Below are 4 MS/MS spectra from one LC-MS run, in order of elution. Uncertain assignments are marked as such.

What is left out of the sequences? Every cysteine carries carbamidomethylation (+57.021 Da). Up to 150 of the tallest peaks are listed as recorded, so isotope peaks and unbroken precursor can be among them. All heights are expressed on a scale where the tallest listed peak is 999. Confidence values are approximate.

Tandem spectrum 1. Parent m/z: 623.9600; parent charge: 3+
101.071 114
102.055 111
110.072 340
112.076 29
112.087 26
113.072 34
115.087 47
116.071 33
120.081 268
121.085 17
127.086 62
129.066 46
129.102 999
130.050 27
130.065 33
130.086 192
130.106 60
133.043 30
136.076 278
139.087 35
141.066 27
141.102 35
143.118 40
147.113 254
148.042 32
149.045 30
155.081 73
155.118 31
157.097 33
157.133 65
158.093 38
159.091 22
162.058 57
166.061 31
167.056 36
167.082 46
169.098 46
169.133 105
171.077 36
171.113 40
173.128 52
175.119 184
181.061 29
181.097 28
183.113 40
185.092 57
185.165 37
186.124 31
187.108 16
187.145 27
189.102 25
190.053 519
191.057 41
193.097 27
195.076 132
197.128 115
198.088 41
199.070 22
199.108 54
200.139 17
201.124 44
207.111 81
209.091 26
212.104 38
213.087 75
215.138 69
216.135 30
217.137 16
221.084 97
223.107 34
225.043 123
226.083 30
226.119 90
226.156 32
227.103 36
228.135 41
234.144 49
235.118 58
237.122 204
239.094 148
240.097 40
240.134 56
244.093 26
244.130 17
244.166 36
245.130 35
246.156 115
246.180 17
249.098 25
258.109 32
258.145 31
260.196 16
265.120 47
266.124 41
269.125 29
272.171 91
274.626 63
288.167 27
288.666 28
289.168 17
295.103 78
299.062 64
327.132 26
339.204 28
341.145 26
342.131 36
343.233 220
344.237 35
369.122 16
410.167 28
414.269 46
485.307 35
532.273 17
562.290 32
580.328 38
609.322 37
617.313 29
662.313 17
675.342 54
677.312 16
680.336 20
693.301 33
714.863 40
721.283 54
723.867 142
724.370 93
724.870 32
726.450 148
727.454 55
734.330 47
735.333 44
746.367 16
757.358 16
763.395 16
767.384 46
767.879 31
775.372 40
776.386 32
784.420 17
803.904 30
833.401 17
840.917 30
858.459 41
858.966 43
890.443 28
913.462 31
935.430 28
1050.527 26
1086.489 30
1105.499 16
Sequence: (ac)-M(ox)FSPDQENHPSKAPVK
Conf.: 0.90
Competing matches: nothing close
Cleavages seen: 9 of 15 | From protein: E3 ubiquitin-protein ligase pellino homolog 1 (PELI1, Q96FA3)
Fragment matches:
- 101.071: immonium Q
- 102.055: immonium E
- 110.072: immonium H
- 120.081: immonium F
- 121.085: immonium F isotope
- 129.102: y1-H2O
- 130.086: y1-NH3
- 147.113: y1
- 162.058: a1
- 190.053: b1
- 191.057: b1 isotope
- 246.180: y2
- 341.145: internal PDQ
- 343.233: y3
- 344.237: y3 isotope
- 414.269: y4
- 609.322: y11-NH3^2+
- 675.342: y12^2+
- 714.863: y13-H2O^2+
- 723.867: y13^2+
- 724.370: y13^2+ isotope
- 724.870: y13^2+ 2nd isotope
- 726.450: y7
- 727.454: y7 isotope
- 767.384: y14^2+
- 767.879: y14^2+ isotope
- 840.917: y15^2+

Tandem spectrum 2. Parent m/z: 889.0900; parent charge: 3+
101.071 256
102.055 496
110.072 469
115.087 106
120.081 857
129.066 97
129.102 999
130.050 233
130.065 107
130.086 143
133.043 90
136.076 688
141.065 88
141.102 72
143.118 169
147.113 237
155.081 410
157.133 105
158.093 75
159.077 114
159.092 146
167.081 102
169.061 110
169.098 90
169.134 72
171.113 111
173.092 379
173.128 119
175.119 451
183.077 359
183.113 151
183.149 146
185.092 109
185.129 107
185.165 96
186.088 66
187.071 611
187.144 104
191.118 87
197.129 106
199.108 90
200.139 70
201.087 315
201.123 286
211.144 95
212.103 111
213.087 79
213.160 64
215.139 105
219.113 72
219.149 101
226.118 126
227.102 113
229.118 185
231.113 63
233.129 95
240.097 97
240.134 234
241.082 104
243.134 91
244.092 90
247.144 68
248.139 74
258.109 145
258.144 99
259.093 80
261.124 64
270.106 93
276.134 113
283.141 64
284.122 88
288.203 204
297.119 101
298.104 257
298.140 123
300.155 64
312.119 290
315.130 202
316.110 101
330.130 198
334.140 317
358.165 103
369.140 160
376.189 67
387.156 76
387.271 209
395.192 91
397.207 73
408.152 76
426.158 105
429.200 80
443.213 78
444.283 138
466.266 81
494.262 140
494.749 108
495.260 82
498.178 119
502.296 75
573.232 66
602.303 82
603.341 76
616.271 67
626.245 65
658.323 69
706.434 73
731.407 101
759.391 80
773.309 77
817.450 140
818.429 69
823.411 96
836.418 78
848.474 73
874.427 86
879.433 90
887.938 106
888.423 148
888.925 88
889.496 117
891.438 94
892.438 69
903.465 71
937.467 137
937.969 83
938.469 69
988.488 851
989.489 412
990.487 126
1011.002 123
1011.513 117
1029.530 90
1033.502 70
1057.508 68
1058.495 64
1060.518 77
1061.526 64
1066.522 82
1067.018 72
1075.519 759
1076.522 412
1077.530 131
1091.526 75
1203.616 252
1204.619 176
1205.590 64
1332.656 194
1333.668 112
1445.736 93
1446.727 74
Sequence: EAEGEQFVEEALEKSPCQTDVLR selected as M+1
Conf.: 0.90
Competing matches: nothing close
Cleavages seen: 18 of 22 | From protein: Interferon-induced protein with tetratricopeptide repeats 3 (IFIT3, O14879)
Fragment matches:
- 101.071: immonium Q
- 102.055: a1
- 120.081: immonium F
- 133.043: immonium C(cam)
- 158.093: y1-NH3
- 173.092: a2
- 175.119: y1
- 183.077: b2-H2O
- 201.087: b2
- 240.097: internal AEG-H2O
- 258.109: internal AEG
- 288.203: y2
- 297.119: internal GEQ-H2O
- 312.119: b3-H2O
- 315.130: internal GEQ
- 330.130: b3
- 369.140: b4-H2O
- 376.189: internal FVE
- 387.156: b4
- 387.271: y3
- 429.200: internal VEEA
- 443.213: internal EEAL
- 494.749: y8^2+
- 498.178: b5-H2O
- 502.296: y4
- 602.303: y10^2+
- 603.341: y5
- 626.245: b6-H2O
- 658.323: y11-NH3^2+
- 731.407: y6
- 773.309: b7-H2O
- 823.411: y14^2+
- 891.438: y7
- 892.438: y7 isotope
- 937.467: y16^2+
- 937.969: y16^2+ isotope
- 938.469: y16^2+ 2nd isotope
- 988.488: y8
- 989.489: y8 isotope
- 990.487: y8 2nd isotope
- 1011.002: y17^2+
- 1057.508: y9-H2O
- 1058.495: y9-NH3
- 1066.522: y18-NH3^2+
- 1067.018: y18-NH3^2+ isotope
- 1075.519: y9
- 1076.522: y9 isotope
- 1077.530: y9 2nd isotope
- 1203.616: y10
- 1204.619: y10 isotope
- 1332.656: y11
- 1333.668: y11 isotope
- 1445.736: y12

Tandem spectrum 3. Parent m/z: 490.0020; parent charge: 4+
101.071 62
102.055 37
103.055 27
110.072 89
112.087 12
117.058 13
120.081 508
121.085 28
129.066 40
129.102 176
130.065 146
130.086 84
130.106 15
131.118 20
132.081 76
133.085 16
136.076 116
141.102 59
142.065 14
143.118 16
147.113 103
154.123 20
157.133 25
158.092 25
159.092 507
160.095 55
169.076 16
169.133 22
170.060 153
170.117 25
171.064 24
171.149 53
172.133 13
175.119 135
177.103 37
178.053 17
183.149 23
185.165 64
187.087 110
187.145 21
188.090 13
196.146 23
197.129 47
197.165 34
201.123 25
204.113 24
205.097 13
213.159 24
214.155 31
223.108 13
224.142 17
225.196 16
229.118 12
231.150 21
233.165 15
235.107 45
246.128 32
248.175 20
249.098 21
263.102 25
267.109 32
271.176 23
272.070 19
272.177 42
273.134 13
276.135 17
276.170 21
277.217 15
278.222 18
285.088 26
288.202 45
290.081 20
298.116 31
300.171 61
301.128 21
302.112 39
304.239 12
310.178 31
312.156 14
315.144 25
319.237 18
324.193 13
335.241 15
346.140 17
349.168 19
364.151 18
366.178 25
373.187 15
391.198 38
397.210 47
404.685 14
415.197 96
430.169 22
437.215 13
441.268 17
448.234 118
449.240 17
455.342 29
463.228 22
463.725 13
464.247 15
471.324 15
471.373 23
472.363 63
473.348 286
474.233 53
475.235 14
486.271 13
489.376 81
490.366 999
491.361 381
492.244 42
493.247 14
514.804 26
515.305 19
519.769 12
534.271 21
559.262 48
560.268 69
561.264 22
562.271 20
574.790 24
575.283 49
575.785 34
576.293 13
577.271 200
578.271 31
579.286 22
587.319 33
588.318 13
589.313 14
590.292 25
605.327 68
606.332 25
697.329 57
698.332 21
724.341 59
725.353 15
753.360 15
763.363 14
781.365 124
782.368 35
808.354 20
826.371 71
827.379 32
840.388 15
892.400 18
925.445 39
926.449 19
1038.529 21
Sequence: KFDTLWQLVEHYSYK
Conf.: 0.99
Competing matches: nothing close
Cleavages seen: 12 of 14 | From protein: Tyrosine-protein kinase SYK (SYK, P43405)
Fragment matches:
- 101.071: immonium Q
- 102.055: immonium E
- 110.072: immonium H
- 120.081: immonium F
- 121.085: immonium F isotope
- 129.102: y1-H2O
- 130.086: y1-NH3
- 130.106: y1-H2O isotope
- 136.076: immonium Y
- 147.113: y1
- 159.092: immonium W
- 160.095: immonium W isotope
- 248.175: a2
- 276.135: y6^3+
- 276.170: b2
- 310.178: y2
- 346.140: internal FDT-H2O
- 349.168: y5^2+
- 364.151: internal FDT
- 366.178: internal VEH
- 373.187: b3-H2O
- 391.198: b3
- 397.210: y3
- 404.685: y6-H2O^2+
- 430.169: internal EHY
- 463.228: y7^2+
- 463.725: y7^2+ isotope
- 464.247: a4
- 474.233: b4-H2O
- 475.235: b4-H2O isotope
- 492.244: b4
- 493.247: b4 isotope
- 519.769: y8^2+
- 560.268: y4
- 574.790: y9-H2O^2+
- 575.283: y9-NH3^2+
- 575.785: y9-NH3^2+ isotope
- 587.319: b5-H2O
- 588.318: b5-H2O isotope
- 605.327: b5
- 606.332: b5 isotope
- 697.329: y5
- 698.332: y5 isotope
- 808.354: y6-H2O
- 826.371: y6
- 827.379: y6 isotope
- 925.445: y7
- 926.449: y7 isotope
- 1038.529: y8

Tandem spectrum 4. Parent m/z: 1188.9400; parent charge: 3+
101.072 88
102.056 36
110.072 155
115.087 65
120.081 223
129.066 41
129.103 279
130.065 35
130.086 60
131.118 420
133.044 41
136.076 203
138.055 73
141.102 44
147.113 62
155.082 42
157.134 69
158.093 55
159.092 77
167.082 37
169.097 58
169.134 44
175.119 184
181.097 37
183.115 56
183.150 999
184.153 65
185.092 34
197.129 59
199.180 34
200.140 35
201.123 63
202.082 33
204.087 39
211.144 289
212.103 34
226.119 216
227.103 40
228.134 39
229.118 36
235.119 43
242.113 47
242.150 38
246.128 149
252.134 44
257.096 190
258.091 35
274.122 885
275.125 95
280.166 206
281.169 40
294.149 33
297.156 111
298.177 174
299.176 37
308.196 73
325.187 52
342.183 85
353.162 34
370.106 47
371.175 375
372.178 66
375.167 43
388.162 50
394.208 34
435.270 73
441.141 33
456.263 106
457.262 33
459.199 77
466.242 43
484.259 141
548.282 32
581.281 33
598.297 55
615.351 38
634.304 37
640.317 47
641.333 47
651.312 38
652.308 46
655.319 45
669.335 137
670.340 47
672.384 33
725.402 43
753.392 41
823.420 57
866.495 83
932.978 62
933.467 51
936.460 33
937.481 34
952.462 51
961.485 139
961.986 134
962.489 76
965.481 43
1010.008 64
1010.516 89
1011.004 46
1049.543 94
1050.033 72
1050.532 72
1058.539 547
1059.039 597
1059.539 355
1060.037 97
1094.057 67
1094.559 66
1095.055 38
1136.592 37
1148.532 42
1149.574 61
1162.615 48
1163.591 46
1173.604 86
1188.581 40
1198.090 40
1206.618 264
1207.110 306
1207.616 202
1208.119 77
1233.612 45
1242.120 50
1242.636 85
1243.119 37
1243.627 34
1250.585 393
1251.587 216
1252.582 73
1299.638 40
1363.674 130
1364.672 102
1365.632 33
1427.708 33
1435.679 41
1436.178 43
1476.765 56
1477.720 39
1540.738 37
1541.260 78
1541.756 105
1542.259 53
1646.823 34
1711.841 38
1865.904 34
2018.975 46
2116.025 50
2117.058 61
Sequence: LCPIPISWN(deam)APQAPPGPGPHLLPSNECVELFR
Conf.: 0.45
Competing matches: LCPIPISWNAPQAPPGPGPHLLPSNECVELFR selected as M+1 (prob. 0.40)
Deamidation and a 13C precursor both add about 1 Da.
From protein: Interferon regulatory factor 9 (IRF9, Q00978)
Fragment matches, taking the likeliest candidate:
- 101.072: immonium Q
- 102.056: immonium E
- 110.072: immonium H
- 120.081: immonium F
- 133.044: immonium C(cam)
- 141.102: internal AP-CO
- 155.082: internal PG
- 158.093: y1-NH3
- 159.092: immonium W
- 167.082: internal PS-H2O
- 169.097: internal AP
- 175.119: y1
- 183.150: internal PI-CO
- 184.153: internal PI-CO isotope
- 185.092: internal PS
- 201.123: internal IS
- 202.082: internal SN
- 211.144: internal PI
- 212.103: internal GPG
- 226.119: internal PQ
- 229.118: internal VE
- 235.119: internal PH
- 246.128: a2
- 252.134: internal PPG
- 258.091: internal CP
- 274.122: b2
- 275.125: b2 isotope
- 280.166: internal PIS-H2O
- 281.169: internal PIS-H2O isotope
- 297.156: internal APQ
- 298.177: internal PIS
- 308.196: internal PIP
- 353.162: b3-H2O
- 371.175: b3
- 372.178: b3 isotope
- 394.208: internal PQAP
- 435.270: y3
- 456.263: a4
- 457.262: a4 isotope
- 466.242: b4-H2O
- 484.259: b4
- 548.282: internal PQAPPG
- 823.420: y6
- 932.978: y16^2+
- 952.462: y7
- 961.485: y17^2+
- 961.986: y17^2+ isotope
- 962.489: y17^2+ 2nd isotope
- 1010.008: y18^2+
- 1010.516: y18^2+ isotope
- 1049.543: y19-H2O^2+
- 1058.539: y19^2+
- 1059.039: y19^2+ isotope
- 1059.539: y19^2+ 2nd isotope
- 1060.037: y19^2+ 3rd isotope
- 1094.057: y20^2+
- 1094.559: y20^2+ isotope
- 1095.055: y20^2+ 2nd isotope
- 1149.574: b22-NH3^2+
- 1198.090: y22-NH3^2+
- 1206.618: b23^2+
- 1207.110: b23^2+ isotope
- 1207.616: b23^2+ 2nd isotope
- 1208.119: b23^2+ 3rd isotope
- 1233.612: b11-NH3
- 1242.120: y23^2+
- 1250.585: y10
- 1251.587: y10 isotope
- 1252.582: y10 2nd isotope
- 1299.638: y24^2+
- 1363.674: y11
- 1364.672: y11 isotope
- 1427.708: y26-NH3^2+
- 1476.765: y12
- 1541.260: y28^2+
- 1541.756: y28^2+ isotope
- 1542.259: y28^2+ 2nd isotope
- 2018.975: y18
- 2116.025: y19

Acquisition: The origin of the sample is Homo sapiens. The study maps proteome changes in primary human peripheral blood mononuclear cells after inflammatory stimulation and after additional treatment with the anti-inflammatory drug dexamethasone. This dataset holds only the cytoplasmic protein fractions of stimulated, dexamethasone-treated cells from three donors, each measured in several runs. The sample: material: peripheral blood mononuclear cells; treatment: inflammatory stimulation plus dexamethasone; extract: cytoplasmic proteins. Enzyme: trypsin. Ions fragmented via HCD.